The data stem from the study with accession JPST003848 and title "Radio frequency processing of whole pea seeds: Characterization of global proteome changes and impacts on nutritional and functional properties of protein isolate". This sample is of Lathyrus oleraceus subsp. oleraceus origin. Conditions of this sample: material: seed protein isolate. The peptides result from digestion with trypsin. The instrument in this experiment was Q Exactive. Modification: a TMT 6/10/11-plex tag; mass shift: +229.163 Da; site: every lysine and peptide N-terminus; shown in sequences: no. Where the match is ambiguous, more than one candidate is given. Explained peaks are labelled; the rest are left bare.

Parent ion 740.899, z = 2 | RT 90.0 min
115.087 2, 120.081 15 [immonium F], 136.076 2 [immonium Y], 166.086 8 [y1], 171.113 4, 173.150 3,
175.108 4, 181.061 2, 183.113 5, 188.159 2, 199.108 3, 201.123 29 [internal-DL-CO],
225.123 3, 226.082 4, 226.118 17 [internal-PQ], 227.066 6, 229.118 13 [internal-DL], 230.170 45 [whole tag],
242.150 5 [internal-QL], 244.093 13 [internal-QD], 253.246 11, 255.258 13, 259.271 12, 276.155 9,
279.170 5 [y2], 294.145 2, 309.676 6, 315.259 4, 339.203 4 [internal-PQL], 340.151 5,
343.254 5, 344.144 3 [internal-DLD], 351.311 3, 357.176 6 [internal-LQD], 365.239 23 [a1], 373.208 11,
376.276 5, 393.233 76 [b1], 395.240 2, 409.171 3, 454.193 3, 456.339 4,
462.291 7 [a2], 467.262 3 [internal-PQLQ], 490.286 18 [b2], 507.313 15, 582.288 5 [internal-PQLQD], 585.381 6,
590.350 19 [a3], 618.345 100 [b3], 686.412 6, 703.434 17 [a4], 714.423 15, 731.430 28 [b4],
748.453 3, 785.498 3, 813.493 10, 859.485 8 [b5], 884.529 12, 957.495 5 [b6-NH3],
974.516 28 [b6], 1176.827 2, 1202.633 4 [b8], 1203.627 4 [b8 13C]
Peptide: YPQLQDLDLF 0.99
Theoretical neutral mass: 1479.7812 Da | Share of listed intensity explained: 71% | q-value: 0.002 | Observed mass: 1479.783 Da | Cleavage: one end was not made by the enzyme